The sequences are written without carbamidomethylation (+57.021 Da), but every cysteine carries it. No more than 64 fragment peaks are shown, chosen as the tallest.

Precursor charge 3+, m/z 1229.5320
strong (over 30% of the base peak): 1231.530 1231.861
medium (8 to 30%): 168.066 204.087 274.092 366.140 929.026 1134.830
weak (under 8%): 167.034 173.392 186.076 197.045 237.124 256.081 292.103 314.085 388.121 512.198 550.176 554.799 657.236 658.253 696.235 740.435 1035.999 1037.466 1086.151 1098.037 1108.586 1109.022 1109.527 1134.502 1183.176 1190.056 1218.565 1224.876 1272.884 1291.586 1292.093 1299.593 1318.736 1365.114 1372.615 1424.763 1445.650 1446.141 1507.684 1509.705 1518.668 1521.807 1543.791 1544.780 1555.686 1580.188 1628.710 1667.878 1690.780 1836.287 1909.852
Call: unknown
Measured neutral mass: 3685.574 Da

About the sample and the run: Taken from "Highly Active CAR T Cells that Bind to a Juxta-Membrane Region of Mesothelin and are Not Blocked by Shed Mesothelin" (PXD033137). The sample under study is from Homo sapiens. The study maps the protease cleavage sites that release shed mesothelin (MSLN) from cells, to support an antibody and CAR T cells that bind the juxta-membrane region. Shed MSLN was immunoaffinity-purified from patient ascites, fractionated and trypsin-digested to identify its C-terminal ends by LC-MS. Sample conditions: extract: anti-MSLN affinity-purified shed MSLN, trypsin digest; fraction: fraction 5. Digestion protease: trypsin. Tandem mass spectra were obtained on Orbitrap Fusion.